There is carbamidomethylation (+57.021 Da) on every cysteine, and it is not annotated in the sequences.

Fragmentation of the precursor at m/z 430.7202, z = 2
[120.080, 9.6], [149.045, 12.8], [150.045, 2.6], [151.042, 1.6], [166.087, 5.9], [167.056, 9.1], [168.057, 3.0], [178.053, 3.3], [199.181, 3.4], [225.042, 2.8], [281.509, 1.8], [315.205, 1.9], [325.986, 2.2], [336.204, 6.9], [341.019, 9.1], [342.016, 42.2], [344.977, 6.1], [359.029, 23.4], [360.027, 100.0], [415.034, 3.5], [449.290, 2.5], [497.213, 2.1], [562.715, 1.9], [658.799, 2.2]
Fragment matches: 120.08 imm(F); 166.09 y1+; 336.20 b3+; 449.29 b4+
Top candidate: VVHIMDF
ID confidence: 50%

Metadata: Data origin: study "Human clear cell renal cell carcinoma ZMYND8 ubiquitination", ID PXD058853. Species sampled: Homo sapiens. Conditions of this sample: strain: HEK293T; material: cell lysate immunoprecipitate; genotype: overexpression of tagged ZMYND8, ubiquitin and SPOP. Proteolytic enzyme: trypsin. The measurements were made on LTQ Orbitrap Elite. Where isotope peaks gave a fragment's charge, it was converted to its singly charged m/z.